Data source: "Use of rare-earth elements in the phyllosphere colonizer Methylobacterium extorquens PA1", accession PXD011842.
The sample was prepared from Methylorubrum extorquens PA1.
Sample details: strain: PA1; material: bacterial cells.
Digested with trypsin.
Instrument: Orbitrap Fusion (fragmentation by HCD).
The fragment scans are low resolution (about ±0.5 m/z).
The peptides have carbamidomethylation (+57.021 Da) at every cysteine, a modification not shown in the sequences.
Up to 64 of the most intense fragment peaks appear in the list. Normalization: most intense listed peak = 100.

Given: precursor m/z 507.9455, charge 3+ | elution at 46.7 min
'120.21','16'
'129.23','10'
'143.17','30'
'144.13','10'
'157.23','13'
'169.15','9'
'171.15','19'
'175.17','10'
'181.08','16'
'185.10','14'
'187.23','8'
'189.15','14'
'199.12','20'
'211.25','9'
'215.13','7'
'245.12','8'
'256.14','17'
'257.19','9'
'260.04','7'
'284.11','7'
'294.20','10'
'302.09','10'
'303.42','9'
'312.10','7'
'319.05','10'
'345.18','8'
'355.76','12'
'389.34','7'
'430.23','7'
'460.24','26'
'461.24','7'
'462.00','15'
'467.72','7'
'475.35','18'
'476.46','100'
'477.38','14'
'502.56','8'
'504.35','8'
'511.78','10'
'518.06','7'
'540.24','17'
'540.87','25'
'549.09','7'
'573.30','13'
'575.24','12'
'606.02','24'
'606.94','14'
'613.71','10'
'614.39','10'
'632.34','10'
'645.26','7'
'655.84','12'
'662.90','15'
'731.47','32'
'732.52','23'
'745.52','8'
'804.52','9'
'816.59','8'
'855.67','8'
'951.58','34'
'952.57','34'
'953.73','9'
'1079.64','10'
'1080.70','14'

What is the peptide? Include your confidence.
PTLMGAPSGHLVSVR
Certainty: 0.99
Other possibilities: none close

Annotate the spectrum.
171.15 [a2]; 175.17 [y1]; 181.08 [b2-18 or y3^2]; 199.12 [b2]; 256.14 [y2-18]; 284.11 [a3]; 294.20 [b3-18]; 312.10 [b3]; 355.76 [y6^2]; 460.24 [y4]; 461.24 [y4 isotope]; 475.35 [b10^2]; 476.46 [y9^2]; 511.78 [y10^2]; 540.24 [y11^2]; 573.30 [y5]; 606.02 [y12^2]; 951.58 [y9]; 1079.64 [y11]

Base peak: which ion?
It is y9^2 at m/z 476.46: the last 9 residues (PSGHLVSVR), charge 2+.

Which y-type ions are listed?
y1, y4, y5, y6, y9, y10, y11 and y12.

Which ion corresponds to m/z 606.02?
Peak m/z 606.02 -> y12^2: the last 12 residues (MGAPSGHLVSVR), charge 2+.